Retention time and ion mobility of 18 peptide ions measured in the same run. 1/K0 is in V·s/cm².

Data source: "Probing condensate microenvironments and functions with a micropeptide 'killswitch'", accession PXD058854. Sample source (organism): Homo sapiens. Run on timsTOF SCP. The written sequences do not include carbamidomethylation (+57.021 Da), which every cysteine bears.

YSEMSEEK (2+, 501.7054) RT 11.6 min; 1/K0 = 0.839
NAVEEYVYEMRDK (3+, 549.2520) RT 33.7 min; 1/K0 = 0.804
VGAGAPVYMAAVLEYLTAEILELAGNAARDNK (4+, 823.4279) RT 65.8 min; 1/K0 = 1.078
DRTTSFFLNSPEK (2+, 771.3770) RT 32.3 min; 1/K0 = 1.026
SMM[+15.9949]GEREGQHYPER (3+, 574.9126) RT 13.6 min; 1/K0 = 0.831
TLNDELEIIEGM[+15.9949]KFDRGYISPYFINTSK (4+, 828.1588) RT 51.3 min; 1/K0 = 0.988
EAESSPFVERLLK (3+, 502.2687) RT 39.0 min; 1/K0 = 0.805
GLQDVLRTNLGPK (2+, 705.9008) RT 37.1 min; 1/K0 = 1.033
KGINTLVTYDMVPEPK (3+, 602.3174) RT 38.9 min; 1/K0 = 0.883
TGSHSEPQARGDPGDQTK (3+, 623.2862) RT 10.7 min; 1/K0 = 0.837
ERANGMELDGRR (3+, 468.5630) RT 12.7 min; 1/K0 = 0.798
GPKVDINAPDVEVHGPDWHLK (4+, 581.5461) RT 36.4 min; 1/K0 = 0.849
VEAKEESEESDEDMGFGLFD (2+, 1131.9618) RT 46.1 min; 1/K0 = 1.161
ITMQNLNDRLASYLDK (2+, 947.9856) RT 43.2 min; 1/K0 = 1.182
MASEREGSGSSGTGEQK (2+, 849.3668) RT 10.5 min; 1/K0 = 1.035
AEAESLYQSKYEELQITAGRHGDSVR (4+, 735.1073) RT 30.9 min; 1/K0 = 0.940
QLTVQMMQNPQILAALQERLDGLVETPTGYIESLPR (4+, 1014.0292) RT 62.9 min; 1/K0 = 1.203
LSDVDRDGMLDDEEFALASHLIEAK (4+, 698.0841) RT 51.1 min; 1/K0 = 0.937